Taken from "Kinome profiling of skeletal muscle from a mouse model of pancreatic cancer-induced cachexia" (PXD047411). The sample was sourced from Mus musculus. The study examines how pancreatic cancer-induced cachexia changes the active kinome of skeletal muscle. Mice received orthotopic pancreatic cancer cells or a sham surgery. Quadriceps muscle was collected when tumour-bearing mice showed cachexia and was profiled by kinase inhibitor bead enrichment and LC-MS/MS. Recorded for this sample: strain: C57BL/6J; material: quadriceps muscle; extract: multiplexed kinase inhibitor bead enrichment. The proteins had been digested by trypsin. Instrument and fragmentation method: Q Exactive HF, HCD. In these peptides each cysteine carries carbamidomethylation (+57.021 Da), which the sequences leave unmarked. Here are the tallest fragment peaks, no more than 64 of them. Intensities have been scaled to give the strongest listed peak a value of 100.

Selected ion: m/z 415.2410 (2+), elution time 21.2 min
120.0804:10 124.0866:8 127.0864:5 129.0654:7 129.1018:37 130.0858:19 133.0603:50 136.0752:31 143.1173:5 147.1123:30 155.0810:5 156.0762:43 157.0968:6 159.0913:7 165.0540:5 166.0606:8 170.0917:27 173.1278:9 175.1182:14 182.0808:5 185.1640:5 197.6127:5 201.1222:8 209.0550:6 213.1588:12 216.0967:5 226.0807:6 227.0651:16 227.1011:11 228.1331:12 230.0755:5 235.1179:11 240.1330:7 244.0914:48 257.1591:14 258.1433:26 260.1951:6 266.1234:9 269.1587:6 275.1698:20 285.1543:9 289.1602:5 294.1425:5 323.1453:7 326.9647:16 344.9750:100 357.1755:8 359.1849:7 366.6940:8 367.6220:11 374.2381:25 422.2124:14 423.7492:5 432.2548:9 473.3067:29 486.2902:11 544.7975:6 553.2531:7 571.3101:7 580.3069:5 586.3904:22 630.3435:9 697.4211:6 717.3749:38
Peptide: DQIVVQK, probability 0.98
Modifications: none; Calculated mass: 828.4705 Da; Intensity explained: 33%; Cleavages seen: 5 of 6; Species: Mus musculus; Precursor neutral mass: 828.467 Da; Order not shown by the fragments: D1-Q2
Annotation:
120.0804 10 unassigned
124.0866 8 unassigned
127.0864 5 unassigned
129.0654 7 unassigned
129.1018 37 y1-H2O
130.0858 19 y1-NH3
133.0603 50 unassigned
136.0752 31 unassigned
143.1173 5 unassigned
147.1123 30 y1
155.0810 5 unassigned
156.0762 43 unassigned
157.0968 6 unassigned
159.0913 7 unassigned
165.0540 5 unassigned
166.0606 8 unassigned
170.0917 27 unassigned
173.1278 9 unassigned
175.1182 14 unassigned
182.0808 5 unassigned
185.1640 5 unassigned
197.6127 5 unassigned
201.1222 8 unassigned
209.0550 6 unassigned
213.1588 12 unassigned
216.0967 5 a2
226.0807 6 b2-H2O
227.0651 16 b2-NH3
227.1011 11 unassigned
228.1331 12 unassigned
230.0755 5 unassigned
235.1179 11 unassigned
240.1330 7 unassigned
244.0914 48 b2
257.1591 14 y2-H2O
258.1433 26 y2-NH3
260.1951 6 unassigned
266.1234 9 unassigned
269.1587 6 unassigned
275.1698 20 y2
285.1543 9 unassigned
289.1602 5 unassigned
294.1425 5 unassigned
323.1453 7 unassigned
326.9647 16 unassigned
344.9750 100 unassigned
357.1755 8 b3
359.1849 7 unassigned
366.6940 8 unassigned
367.6220 11 unassigned
374.2381 25 y3
422.2124 14 unassigned
423.7492 5 unassigned
432.2548 9 unassigned
473.3067 29 y4
486.2902 11 unassigned
544.7975 6 unassigned
553.2531 7 unassigned
571.3101 7 unassigned
580.3069 5 unassigned
586.3904 22 y5
630.3435 9 unassigned
697.4211 6 y6-NH3
717.3749 38 unassigned